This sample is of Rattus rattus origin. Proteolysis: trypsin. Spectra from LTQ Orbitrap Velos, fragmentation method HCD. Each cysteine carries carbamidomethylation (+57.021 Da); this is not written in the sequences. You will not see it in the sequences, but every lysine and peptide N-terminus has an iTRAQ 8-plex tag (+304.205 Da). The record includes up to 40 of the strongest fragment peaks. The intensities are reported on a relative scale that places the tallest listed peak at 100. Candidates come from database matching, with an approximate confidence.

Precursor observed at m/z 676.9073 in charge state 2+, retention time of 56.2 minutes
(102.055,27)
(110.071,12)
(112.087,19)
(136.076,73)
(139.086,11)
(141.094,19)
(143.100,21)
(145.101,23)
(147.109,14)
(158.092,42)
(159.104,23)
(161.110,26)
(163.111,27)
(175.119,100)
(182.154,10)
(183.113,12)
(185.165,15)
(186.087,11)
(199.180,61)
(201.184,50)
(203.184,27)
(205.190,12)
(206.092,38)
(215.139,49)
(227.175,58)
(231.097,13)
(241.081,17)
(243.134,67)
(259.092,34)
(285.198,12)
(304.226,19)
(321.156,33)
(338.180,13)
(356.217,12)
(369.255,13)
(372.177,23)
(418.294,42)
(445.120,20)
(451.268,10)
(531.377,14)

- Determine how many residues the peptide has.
  Number of residues: 8.

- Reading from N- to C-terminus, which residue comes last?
  R, that is, arginine.

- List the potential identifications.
  LLLEEIYR - 0.98

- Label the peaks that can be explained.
  immonium E (102.06), immonium R-17 (112.09), immonium Y (136.08), y(1)-17 (158.09), y(1) (175.12), y(2)-17 (321.16), y(2) (338.18), int(LLE) (356.22), int(LEE) (372.18), b(1) (418.29), y(3) (451.27), b(2) (531.38)

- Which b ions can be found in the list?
  b1 and b2.

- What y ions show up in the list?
  y1, y2 and y3.

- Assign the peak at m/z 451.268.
  The ion at m/z 451.268 is y(3), corresponding to the last 3 residues (IYR), charge 1+.